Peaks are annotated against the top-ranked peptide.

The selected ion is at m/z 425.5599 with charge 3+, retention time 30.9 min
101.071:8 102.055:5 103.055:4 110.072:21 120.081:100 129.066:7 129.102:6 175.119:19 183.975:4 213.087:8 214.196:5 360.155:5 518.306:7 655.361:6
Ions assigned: {"120.081": "immonium F", "110.072": "immonium H", "175.119": "y1", "213.087": "int PD", "101.071": "immonium Q", "518.306": "y4", "655.361": "y5", "360.155": "b3"}
Proposed sequence: FPDFIHSQKR (high, 90%)
Mods: none | Calculated mass: 1273.6568 Da | Error: +0.9 ppm | Share of listed intensity explained: 85% | Bonds covered: 4 of 9 | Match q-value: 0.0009 | Measured neutral mass: 1273.658 Da | Residues the ladder does not order: F1-D3, F4-I5, S7-K9

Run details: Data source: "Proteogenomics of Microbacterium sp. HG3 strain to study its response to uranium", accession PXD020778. The sample was obtained from Microbacterium sp. Sample details: strain: HG3. Proteins were proteolysed with trypsin. Tandem mass spectra were obtained on Q Exactive HF.